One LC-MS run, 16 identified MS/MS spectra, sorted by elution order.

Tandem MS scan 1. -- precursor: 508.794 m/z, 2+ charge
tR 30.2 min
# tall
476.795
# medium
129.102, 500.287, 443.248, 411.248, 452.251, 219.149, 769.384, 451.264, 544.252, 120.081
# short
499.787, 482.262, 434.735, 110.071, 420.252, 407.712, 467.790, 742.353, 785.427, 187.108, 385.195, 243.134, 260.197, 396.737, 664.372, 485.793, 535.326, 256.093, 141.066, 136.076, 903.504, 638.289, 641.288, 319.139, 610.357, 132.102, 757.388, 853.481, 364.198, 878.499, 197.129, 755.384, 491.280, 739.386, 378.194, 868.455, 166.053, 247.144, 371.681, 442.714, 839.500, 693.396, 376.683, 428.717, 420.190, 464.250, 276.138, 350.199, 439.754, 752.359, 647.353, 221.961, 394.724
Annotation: [(132.102, "y1"), (197.129, "a2"), (260.197, "y2"), (396.737, "y6^2+"), (434.735, "b7-17^2+"), (443.248, "b7^2+"), (464.250, "b4-18"), (476.795, "parent-64^2+"), (482.262, "b4"), (499.787, "parent-18^2+"), (535.326, "y4"), (610.357, "b5"), (664.372, "y5"), (693.396, "b6-64"), (739.386, "b6-18"), (757.388, "b6"), (868.455, "b7-17")]
Call: [Gln->pyro-Glu]-QLKEKM[Oxidation]KI (prob. 0.99)
PTMs: cyclisation to pyroglutamate on the N-terminus and oxidation on M6
Calculated monoisotopic mass: 1015.5736 Da
Backbone bonds with an ion: 6 of 7
Source protein: Ribosome maturation protein SBDS (SBDS, Q9Y3A5)
Residues the ladder does not order: Q1-L2

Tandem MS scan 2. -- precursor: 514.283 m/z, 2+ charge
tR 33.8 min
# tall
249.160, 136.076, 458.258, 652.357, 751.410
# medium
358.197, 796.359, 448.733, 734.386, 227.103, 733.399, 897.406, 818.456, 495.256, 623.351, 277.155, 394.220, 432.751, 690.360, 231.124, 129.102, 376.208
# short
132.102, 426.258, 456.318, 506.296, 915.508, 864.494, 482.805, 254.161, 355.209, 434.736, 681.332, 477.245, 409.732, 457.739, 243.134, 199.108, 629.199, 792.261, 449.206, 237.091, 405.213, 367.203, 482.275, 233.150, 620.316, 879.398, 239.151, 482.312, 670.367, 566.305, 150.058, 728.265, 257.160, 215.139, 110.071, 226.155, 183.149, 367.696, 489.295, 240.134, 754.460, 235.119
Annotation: [(110.071, "imm(H)"), (132.102, "y1"), (136.076, "imm(Y)"), (199.108, "PE-28 internal"), (227.103, "PE internal"), (235.119, "HP internal"), (243.134, "y2-18"), (249.160, "a2"), (257.160, "QK internal"), (277.155, "b2"), (358.197, "y3"), (367.203, "y6-18^2+"), (367.696, "y6-17^2+"), (376.208, "y6^2+"), (394.220, "QKH internal"), (405.213, "b3"), (432.751, "y7^2+"), (448.733, "b7^2+"), (477.245, "y4-18"), (495.256, "y4"), (623.351, "y5"), (652.357, "b5-18"), (670.367, "b5"), (733.399, "y6-18"), (734.386, "y6-17"), (751.410, "y6"), (864.494, "y7")]
Call: YIQKHPEL (prob. 0.99)
PTMs: none
Calculated monoisotopic mass: 1026.5498 Da
Backbone bonds with an ion: 6 of 7
Source protein: Nucleolar transcription factor 1 (UBTF, P17480)
Residues the ladder does not order: P6-E7

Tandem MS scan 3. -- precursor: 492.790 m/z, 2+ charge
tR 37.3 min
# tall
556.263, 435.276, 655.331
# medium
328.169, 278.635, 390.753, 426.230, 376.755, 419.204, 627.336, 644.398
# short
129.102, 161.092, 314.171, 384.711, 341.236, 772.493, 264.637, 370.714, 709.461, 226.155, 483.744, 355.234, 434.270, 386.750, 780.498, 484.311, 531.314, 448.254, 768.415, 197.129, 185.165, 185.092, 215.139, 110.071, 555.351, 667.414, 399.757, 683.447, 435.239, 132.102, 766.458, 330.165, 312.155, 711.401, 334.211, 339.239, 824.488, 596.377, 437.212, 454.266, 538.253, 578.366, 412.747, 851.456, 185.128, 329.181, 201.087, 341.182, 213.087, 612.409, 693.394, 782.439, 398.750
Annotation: [(161.092, "y2"), (185.092, "a2"), (213.087, "b2"), (314.171, "EIA internal"), (339.239, "PKI internal"), (341.182, "b3"), (386.750, "y7^2+"), (412.747, "b7^2+"), (435.276, "y8^2+"), (454.266, "b4"), (484.311, "IKEI internal"), (531.314, "y5"), (596.377, "PKIKE internal"), (644.398, "y6"), (693.394, "b6-18"), (709.461, "PKIKEI internal"), (711.401, "b6"), (772.493, "y7"), (824.488, "b7")]
Call: DPKIKEIAA (prob. 0.99)
PTMs: none
Calculated monoisotopic mass: 983.5651 Da
Backbone bonds with an ion: 6 of 8
Residues the ladder does not order: K5-E6

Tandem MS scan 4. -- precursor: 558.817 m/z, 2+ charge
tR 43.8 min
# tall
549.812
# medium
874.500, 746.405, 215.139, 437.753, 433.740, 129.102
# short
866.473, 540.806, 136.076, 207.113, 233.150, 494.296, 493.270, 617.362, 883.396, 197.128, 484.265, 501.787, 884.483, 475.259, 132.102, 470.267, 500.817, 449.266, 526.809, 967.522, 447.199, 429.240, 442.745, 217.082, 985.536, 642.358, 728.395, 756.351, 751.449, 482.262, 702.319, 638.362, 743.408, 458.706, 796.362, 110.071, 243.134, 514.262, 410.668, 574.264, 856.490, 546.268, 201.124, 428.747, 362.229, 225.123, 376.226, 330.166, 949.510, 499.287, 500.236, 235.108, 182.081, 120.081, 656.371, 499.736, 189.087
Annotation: [(132.102, "y1"), (189.087, "DT-28 internal"), (215.139, "a2"), (217.082, "DT internal"), (225.123, "b2-18"), (233.150, "y2"), (243.134, "b2"), (330.166, "y3-18"), (376.226, "b6-18^2+"), (428.747, "y7-18^2+"), (429.240, "y7-17^2+"), (433.740, "b7-18^2+"), (437.753, "y7^2+"), (442.745, "b7^2+"), (482.262, "b4-18"), (484.265, "b8-18^2+"), (493.270, "b8^2+"), (494.296, "y8^2+"), (514.262, "ERID internal"), (549.812, "parent-18^2+"), (617.362, "y5"), (638.362, "b5-18"), (656.371, "b5"), (728.395, "y6-18"), (746.405, "y6"), (751.449, "b6-18"), (856.490, "y7-18"), (866.473, "b7-18"), (874.500, "y7"), (884.483, "b7"), (967.522, "b8-18"), (985.536, "b8")]
Call: EIKERIDTL (prob. 0.99)
PTMs: none
Calculated monoisotopic mass: 1115.6186 Da
Backbone bonds with an ion: 7 of 8
Source protein: InaD-like protein (PATJ, Q8NI35)
Residues the ladder does not order: I6-D7
Likely interfering peptide: AYSSYVHQY/2 at m/z 559.25, with y1 182.081, b2 235.108, y3 447.199, y4 546.268, y6 796.362, y7 883.396

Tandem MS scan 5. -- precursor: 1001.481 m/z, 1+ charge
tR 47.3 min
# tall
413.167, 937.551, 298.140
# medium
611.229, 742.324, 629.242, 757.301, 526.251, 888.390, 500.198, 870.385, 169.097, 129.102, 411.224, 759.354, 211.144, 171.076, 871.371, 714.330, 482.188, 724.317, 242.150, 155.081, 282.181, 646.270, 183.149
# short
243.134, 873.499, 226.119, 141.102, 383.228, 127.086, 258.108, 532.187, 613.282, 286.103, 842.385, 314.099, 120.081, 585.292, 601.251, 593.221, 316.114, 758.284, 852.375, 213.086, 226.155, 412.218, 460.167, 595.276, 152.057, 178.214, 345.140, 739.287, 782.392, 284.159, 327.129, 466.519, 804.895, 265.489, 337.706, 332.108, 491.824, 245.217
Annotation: [(183.149, "a2"), (211.144, "b2"), (242.150, "y2-18"), (282.181, "b3"), (298.140, "PAE internal"), (314.099, "EDS-18 internal"), (316.114, "AED internal"), (327.129, "SEQ-18 internal"), (332.108, "EDS internal"), (345.140, "SEQ internal"), (383.228, "a4"), (411.224, "b4"), (413.167, "PAED internal"), (460.167, "DSEQ internal"), (500.198, "PAEDS internal"), (526.251, "b5"), (585.292, "a6"), (595.276, "b6-18"), (613.282, "b6"), (629.242, "PAEDSE internal"), (714.330, "a7"), (724.317, "b7-18"), (742.324, "b7"), (842.385, "a8"), (852.375, "b8-18"), (870.385, "b8"), (871.371, "y8-17"), (888.390, "y8")]
Call: IPAEDSEQL (prob. 0.99)
PTMs: none
Calculated monoisotopic mass: 1000.4713 Da
Backbone bonds with an ion: 8 of 8
Source protein: Integrin alpha-L (ITGAL, P20701)
Residues the ladder does not order: none

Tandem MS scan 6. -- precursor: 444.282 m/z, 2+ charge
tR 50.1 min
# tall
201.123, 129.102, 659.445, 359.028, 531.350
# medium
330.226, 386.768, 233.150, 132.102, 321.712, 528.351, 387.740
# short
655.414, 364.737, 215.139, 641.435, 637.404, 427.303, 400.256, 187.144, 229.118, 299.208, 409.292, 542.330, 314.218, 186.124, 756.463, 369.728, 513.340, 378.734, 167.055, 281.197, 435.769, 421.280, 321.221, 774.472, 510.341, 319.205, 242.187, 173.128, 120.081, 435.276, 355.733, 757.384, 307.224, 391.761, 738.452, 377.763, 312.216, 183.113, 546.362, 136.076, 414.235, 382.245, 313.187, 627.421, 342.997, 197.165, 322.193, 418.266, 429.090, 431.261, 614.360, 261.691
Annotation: [(132.102, "y1"), (186.124, "KG internal"), (201.123, "a2"), (215.139, "y2-18"), (229.118, "b2"), (233.150, "y2"), (242.187, "LK internal"), (299.208, "LKG internal"), (314.218, "KGK internal"), (319.205, "b6-18^2+"), (321.221, "y6-18^2+"), (321.712, "y6-17^2+"), (330.226, "y6^2+"), (369.728, "b7-18^2+"), (377.763, "y7-18^2+"), (378.734, "b7^2+"), (386.768, "y7^2+"), (400.256, "GKLT internal"), (414.235, "b4"), (427.303, "LKGK internal"), (435.276, "parent-18^2+"), (435.769, "parent-17^2+"), (513.340, "y5-18"), (531.350, "y5"), (542.330, "b5"), (627.421, "a6"), (637.404, "b6-18"), (641.435, "y6-18"), (655.414, "b6"), (659.445, "y6"), (738.452, "b7-18"), (756.463, "b7")]
Call: DLKGKLTI (prob. 0.99)
PTMs: none
Calculated monoisotopic mass: 886.5488 Da
Backbone bonds with an ion: 7 of 7
Source protein: Calcium uptake protein 1, mitochondrial (MICU1, Q9BPX6)
Residues the ladder does not order: none

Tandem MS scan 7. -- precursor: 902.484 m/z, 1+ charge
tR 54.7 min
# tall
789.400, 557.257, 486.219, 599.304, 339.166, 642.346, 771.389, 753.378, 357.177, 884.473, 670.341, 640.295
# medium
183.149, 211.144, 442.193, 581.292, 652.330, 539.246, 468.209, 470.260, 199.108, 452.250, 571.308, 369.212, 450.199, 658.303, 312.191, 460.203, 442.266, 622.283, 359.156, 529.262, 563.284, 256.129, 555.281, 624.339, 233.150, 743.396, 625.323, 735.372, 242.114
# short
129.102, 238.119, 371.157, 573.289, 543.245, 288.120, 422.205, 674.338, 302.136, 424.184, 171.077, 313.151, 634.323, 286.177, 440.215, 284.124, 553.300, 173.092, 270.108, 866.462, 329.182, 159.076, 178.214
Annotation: [(183.149, "a2"), (211.144, "b2"), (233.150, "y2"), (238.119, "PTG-18 internal"), (256.129, "PTG internal"), (270.108, "GTE-18 internal"), (284.124, "TEA-18 internal"), (286.177, "y3-18"), (288.120, "GTE internal"), (302.136, "TEA internal"), (312.191, "b3"), (357.177, "PTGT internal"), (359.156, "GTEA internal"), (369.212, "b4"), (442.266, "a5"), (452.250, "b5-18"), (470.260, "b5"), (486.219, "PTGTE internal"), (557.257, "PTGTEA internal"), (571.308, "a6"), (573.289, "y6-18"), (581.292, "b6-18"), (599.304, "b6"), (642.346, "a7"), (652.330, "b7-18"), (670.341, "b7"), (674.338, "y7-18"), (743.396, "a8"), (753.378, "b8-18"), (771.389, "b8"), (789.400, "y8"), (884.473, "parent-18")]
Call: LPTGTEATL (prob. 0.99)
PTMs: none
Calculated monoisotopic mass: 901.4757 Da
Backbone bonds with an ion: 8 of 8
Source protein: AT-rich interactive domain-containing protein 1B (ARID1B, Q8NFD5)
Residues the ladder does not order: none

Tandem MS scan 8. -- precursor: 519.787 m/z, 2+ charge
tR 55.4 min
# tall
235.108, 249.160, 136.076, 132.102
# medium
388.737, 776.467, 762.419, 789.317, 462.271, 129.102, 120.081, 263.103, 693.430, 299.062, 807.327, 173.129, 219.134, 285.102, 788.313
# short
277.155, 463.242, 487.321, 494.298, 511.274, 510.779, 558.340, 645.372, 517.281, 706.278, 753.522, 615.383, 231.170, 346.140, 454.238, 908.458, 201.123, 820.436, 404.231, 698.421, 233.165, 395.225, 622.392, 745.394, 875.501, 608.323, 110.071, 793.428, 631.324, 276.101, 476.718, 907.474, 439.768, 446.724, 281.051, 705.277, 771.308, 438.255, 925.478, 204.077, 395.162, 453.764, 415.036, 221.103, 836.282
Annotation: [(132.102, "y1"), (136.076, "imm(Y)"), (249.160, "a2"), (277.155, "b2"), (438.255, "y7^2+"), (454.238, "b7^2+"), (487.321, "y4"), (510.779, "parent-18^2+"), (511.274, "parent-17^2+"), (517.281, "LM[Oxidation]QK internal"), (615.383, "y5"), (698.421, "y6-64"), (745.394, "y6-17"), (762.419, "y6"), (793.428, "b6"), (875.501, "y7"), (907.474, "b7")]
Call: YLM[Oxidation]QKLNL (prob. 0.99)
PTMs: oxidation on M3
Calculated monoisotopic mass: 1037.5580 Da
Backbone bonds with an ion: 6 of 7
Source protein: Dual specificity protein phosphatase 6 (DUSP6, Q16828)
Residues the ladder does not order: K5-L6

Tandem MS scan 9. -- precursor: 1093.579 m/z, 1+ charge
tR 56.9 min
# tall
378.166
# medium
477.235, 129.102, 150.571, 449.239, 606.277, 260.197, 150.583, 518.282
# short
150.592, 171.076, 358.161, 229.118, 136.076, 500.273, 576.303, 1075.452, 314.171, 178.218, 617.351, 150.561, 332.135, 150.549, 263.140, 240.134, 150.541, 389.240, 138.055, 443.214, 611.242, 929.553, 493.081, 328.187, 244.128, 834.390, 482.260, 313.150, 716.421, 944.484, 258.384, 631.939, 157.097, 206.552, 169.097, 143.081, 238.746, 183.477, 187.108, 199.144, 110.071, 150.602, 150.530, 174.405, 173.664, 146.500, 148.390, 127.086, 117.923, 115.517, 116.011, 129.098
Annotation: [(136.076, "imm(Y)"), (260.197, "y2"), (263.140, "b2"), (314.171, "DVV internal"), (328.187, "VVE internal"), (358.161, "VEE internal"), (378.166, "b3"), (389.240, "y3"), (443.214, "DVVE internal"), (449.239, "a4"), (477.235, "b4"), (500.273, "y4-18"), (518.282, "y4"), (576.303, "b5"), (617.351, "y5"), (716.421, "y6"), (834.390, "b7")]
Call: VYDVVEEKL (prob. 0.99)
PTMs: none
Calculated monoisotopic mass: 1092.5703 Da
Backbone bonds with an ion: 6 of 8
Source protein: Tyrosine-protein phosphatase non-receptor type 4 (PTPN4, P29074)
Residues the ladder does not order: V1-Y2, K8-L9

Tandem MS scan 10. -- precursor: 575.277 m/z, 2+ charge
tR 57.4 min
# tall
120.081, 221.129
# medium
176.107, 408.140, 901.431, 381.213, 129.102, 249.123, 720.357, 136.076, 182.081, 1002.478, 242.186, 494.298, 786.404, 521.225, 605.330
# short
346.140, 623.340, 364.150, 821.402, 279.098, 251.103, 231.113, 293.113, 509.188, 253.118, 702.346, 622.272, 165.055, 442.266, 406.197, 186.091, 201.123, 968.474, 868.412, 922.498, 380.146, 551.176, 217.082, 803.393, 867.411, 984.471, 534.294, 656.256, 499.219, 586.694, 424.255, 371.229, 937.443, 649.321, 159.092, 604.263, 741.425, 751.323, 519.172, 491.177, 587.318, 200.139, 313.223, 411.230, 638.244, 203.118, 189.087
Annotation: [(120.081, "imm(F)"), (136.076, "imm(Y)"), (182.081, "y1"), (189.087, "TD-28 internal"), (200.139, "KA internal"), (217.082, "TD internal"), (221.129, "a2"), (231.113, "b2-18"), (242.186, "LK internal"), (249.123, "b2"), (251.103, "DY-28 internal"), (253.118, "y2"), (279.098, "DY internal"), (293.113, "YE internal"), (313.223, "LKA internal"), (346.140, "b3-18"), (364.150, "b3"), (371.229, "ELK internal"), (380.146, "TDY internal"), (381.213, "y3"), (406.197, "YEL internal"), (408.140, "DYE internal"), (442.266, "ELKA internal"), (494.298, "y4"), (509.188, "TDYE internal"), (521.225, "DYEL internal"), (534.294, "YELK internal"), (605.330, "y5-18"), (623.340, "y5"), (638.244, "b5-18"), (656.256, "b5"), (751.323, "b6-18"), (786.404, "y6"), (901.431, "y7"), (968.474, "b8"), (984.471, "y8-18"), (1002.478, "y8")]
Call: FTDYELKAY (prob. 0.99)
PTMs: none
Calculated monoisotopic mass: 1148.5390 Da
Backbone bonds with an ion: 8 of 8
Source protein: Bile salt export pump (ABCB11, O95342)
Residues the ladder does not order: none

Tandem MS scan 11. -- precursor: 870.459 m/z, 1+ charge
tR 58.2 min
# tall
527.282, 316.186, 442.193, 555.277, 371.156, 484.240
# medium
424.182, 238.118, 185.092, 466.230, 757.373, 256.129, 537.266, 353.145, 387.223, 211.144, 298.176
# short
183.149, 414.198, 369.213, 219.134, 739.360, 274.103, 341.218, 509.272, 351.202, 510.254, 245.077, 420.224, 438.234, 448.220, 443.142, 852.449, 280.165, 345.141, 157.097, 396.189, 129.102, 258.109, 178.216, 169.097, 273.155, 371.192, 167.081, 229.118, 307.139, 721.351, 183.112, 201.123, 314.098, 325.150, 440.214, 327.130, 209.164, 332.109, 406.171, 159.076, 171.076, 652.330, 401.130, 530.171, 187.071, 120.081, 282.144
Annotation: [(183.149, "a2"), (201.123, "y2-18"), (211.144, "b2"), (219.134, "y2"), (238.118, "PSA-18 internal"), (256.129, "PSA internal"), (258.109, "ADA internal"), (274.103, "SAD internal"), (298.176, "b3"), (316.186, "y3"), (341.218, "a4"), (345.141, "SADA internal"), (351.202, "b4-18"), (369.213, "b4"), (371.156, "PSAD internal"), (387.223, "y4"), (442.193, "PSADA internal"), (466.230, "b5-18"), (484.240, "b5"), (527.282, "a6"), (537.266, "b6-18"), (555.277, "b6"), (652.330, "b7"), (721.351, "b8-18"), (739.360, "b8"), (757.373, "y8"), (852.449, "parent-18")]
Call: LPSADAPSL (prob. 0.99)
PTMs: none
Calculated monoisotopic mass: 869.4494 Da
Backbone bonds with an ion: 8 of 8
Source protein: Solute carrier family 12 member 4 (SLC12A4, Q9UP95)
Residues the ladder does not order: none

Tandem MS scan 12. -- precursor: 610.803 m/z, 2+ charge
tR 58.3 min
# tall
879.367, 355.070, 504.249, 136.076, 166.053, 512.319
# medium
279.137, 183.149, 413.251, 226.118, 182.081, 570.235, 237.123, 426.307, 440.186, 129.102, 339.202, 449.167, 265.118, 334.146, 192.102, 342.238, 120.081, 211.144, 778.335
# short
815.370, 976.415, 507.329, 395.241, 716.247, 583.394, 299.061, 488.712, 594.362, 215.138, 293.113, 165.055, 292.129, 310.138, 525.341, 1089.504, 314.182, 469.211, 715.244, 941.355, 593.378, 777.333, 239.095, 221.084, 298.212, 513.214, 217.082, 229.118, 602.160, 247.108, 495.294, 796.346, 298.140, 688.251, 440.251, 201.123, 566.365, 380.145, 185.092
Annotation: [(334.146, "b6^2+"), (342.238, "y3"), (440.186, "b8^2+"), (488.712, "b9^2+"), (513.214, "b4"), (570.235, "b5"), (815.370, "b8-64"), (879.367, "b8"), (976.415, "b9"), (1089.504, "b10")]
Call: HVEM[Oxidation]GPPDPIL (prob. 0.99)
PTMs: oxidation on M4
Calculated monoisotopic mass: 1219.5907 Da
Backbone bonds with an ion: 6 of 10
Source protein: Aspartate aminotransferase, mitochondrial (GOT2, P00505)
Residues the ladder does not order: H1-M4, P7-D8

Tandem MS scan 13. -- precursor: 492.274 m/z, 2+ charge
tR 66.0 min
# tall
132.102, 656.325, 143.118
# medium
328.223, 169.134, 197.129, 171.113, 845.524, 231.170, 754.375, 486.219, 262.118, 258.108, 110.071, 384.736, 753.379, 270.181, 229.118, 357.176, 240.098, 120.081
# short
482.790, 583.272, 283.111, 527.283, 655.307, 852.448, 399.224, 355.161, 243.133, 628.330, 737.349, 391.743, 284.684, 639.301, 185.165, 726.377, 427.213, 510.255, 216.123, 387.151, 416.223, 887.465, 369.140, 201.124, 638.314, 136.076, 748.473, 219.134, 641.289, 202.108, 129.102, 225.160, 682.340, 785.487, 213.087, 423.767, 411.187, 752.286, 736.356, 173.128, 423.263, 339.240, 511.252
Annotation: [(132.102, "y1"), (143.118, "a2"), (169.134, "PV-28 internal"), (171.113, "b2"), (197.129, "PV internal"), (201.124, "VE-28 internal"), (229.118, "VE internal"), (231.170, "y2"), (240.098, "EQ-18 internal"), (258.108, "EQ internal"), (270.181, "b3"), (328.223, "y3"), (355.161, "QEP internal"), (357.176, "VEQ internal"), (369.140, "EQE-18 internal"), (387.151, "EQE internal"), (399.224, "b4"), (486.219, "VEQE internal"), (510.255, "b5-17"), (527.283, "b5"), (628.330, "a6"), (638.314, "b6-18"), (639.301, "b6-17"), (656.325, "b6"), (736.356, "b7-17"), (753.379, "b7"), (852.448, "b8")]
Call: GIVEQEPVL (prob. 0.99)
PTMs: none
Calculated monoisotopic mass: 982.5335 Da
Backbone bonds with an ion: 7 of 8
Source protein: Bile salt export pump (ABCB11, O95342)
Residues the ladder does not order: G1-I2

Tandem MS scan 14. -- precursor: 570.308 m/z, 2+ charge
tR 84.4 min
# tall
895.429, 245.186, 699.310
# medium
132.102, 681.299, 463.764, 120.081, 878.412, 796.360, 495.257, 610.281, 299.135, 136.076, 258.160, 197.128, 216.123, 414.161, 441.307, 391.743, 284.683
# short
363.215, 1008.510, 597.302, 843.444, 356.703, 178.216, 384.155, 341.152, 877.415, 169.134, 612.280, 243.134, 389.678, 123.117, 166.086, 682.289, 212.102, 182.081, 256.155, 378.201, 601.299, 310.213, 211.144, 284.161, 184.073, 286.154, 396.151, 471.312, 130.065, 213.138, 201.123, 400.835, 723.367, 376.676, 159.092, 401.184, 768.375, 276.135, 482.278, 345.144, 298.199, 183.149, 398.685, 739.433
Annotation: [(132.102, "y1"), (159.092, "imm(W)"), (169.134, "PV-28 internal"), (197.128, "PV internal"), (212.102, "PN internal"), (245.186, "y2"), (258.160, "a2"), (284.161, "SPV internal"), (286.154, "b2"), (299.135, "PNS internal"), (310.213, "PVL internal"), (401.184, "b3"), (414.161, "DPNS internal"), (441.307, "y4"), (495.257, "PNSPV internal"), (612.280, "b5"), (681.299, "b6-18"), (682.289, "b6-17"), (699.310, "b6"), (739.433, "y7"), (796.360, "b7"), (877.415, "b8-18"), (878.412, "b8-17"), (895.429, "b8"), (1008.510, "b9")]
Call: WVDPNSPVLL (prob. 0.99)
PTMs: none
Calculated monoisotopic mass: 1138.6023 Da
Backbone bonds with an ion: 7 of 9
Residues the ladder does not order: W1-V2, P4-N5

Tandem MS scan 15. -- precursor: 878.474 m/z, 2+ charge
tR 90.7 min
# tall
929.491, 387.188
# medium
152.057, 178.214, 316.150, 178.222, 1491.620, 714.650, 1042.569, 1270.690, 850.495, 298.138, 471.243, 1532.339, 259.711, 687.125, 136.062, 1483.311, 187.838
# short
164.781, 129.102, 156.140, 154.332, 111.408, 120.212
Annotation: [(298.138, "b3-18"), (316.150, "b3"), (387.188, "b4"), (929.491, "y9"), (1042.569, "y10"), (1270.690, "y12")]
Call: DSLAVIDIPGADTLDKL (prob. 0.90)
PTMs: none
Calculated monoisotopic mass: 1754.9302 Da
Backbone bonds with an ion: 5 of 16
Source protein: Long-chain-fatty-acid--CoA ligase 4 (ACSL4, O60488)
Residues the ladder does not order: D1-L3, I6-D7, P9-L17

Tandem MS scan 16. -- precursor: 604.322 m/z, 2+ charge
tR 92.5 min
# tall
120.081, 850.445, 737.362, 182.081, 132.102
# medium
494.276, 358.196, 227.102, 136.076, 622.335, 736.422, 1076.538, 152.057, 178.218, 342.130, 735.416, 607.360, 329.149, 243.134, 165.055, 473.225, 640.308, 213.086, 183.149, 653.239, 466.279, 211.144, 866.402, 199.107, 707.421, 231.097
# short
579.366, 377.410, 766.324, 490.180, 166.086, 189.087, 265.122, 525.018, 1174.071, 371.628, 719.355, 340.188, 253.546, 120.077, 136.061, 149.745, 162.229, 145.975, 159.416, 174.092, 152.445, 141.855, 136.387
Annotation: [(132.102, "y1"), (183.149, "a2"), (211.144, "b2"), (243.134, "y2-18"), (340.188, "y3-18"), (342.130, "DPE internal"), (358.196, "y3"), (466.279, "a4"), (473.225, "y4"), (494.276, "b4"), (579.366, "a5"), (607.360, "b5"), (622.335, "PPWLQ internal"), (640.308, "PWLQD internal"), (707.421, "a6"), (735.416, "b6"), (737.362, "PPWLQD internal"), (850.445, "b7"), (1076.538, "b9")]
Call: LPPWLQDPEL (prob. 0.99)
PTMs: none
Calculated monoisotopic mass: 1206.6285 Da
Backbone bonds with an ion: 6 of 9
Source protein: Ubiquitin thioesterase otulin (OTULIN, Q96BN8)
Residues the ladder does not order: L1-P2, P3-W4, P8-E9

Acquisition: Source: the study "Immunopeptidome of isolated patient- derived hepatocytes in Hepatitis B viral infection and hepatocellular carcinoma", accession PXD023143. Species sampled: Homo sapiens. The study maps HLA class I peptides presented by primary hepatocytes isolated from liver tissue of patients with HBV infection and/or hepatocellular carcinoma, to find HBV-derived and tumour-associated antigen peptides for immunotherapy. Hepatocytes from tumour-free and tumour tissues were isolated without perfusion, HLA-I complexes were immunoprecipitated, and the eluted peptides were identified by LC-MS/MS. Take into account that no protease digestion was applied to these peptides. MS/MS on Orbitrap Fusion Lumos, fragmentation by HCD.